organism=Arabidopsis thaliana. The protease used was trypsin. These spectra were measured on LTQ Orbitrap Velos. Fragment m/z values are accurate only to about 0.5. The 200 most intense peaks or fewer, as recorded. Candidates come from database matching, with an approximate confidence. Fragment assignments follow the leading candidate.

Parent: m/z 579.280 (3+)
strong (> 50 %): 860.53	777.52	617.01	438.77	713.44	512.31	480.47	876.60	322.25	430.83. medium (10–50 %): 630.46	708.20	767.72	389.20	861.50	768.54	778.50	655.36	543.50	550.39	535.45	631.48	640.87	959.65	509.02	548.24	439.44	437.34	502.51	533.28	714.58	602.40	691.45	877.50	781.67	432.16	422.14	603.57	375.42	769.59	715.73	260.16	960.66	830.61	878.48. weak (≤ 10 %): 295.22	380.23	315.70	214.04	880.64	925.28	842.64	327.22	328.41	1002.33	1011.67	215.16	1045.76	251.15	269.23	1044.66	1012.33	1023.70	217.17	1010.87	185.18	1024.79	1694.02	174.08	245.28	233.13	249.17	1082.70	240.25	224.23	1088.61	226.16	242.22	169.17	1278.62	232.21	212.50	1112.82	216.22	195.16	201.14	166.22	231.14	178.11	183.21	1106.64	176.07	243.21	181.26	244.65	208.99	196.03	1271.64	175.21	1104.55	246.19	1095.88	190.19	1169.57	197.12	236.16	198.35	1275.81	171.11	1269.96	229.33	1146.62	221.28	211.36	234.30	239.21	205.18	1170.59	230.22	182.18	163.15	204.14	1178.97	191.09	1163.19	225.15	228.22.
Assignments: 322.25 -> y2 +FR, 437.34 -> y3 +D, 713.44 -> y5 +M[Oxidation]E, 860.53 -> y6 +F, 430.83 -> y6++, 959.65 -> y7 +V, 480.47 -> y7++, 1106.64 -> y8 +F, 630.46 -> b6, 315.70 -> b6++, 777.52 -> b7 +F, 389.20 -> b7++, 876.60 -> b8 +V, 438.77 -> b8++, 1023.70 -> b9 +F, 512.31 -> b9++, 708.20 -> b12++ +M[Oxidation]ED, 1088.61 -> y8-H2O, 380.23 -> b7-H2O++, 602.40 -> a6, 781.67 -> b13++ or y13-H2O++, 714.58 -> y5 isotope, 778.50 -> b7 isotope, 861.50 -> y6 isotope, 877.50 -> b8 isotope, 960.66 -> y7 isotope, 1024.79 -> b9 isotope
Ranking:
#1 RPASAFFVFM[Oxidation]EDFR (very strong)
Modifications: oxidation on M10 | Molecular formula: C81H114N20O21S | Monoisotopic mass: 1734.8188 Da | Matched intensity: 55% | Bonds covered: 6 of 13 | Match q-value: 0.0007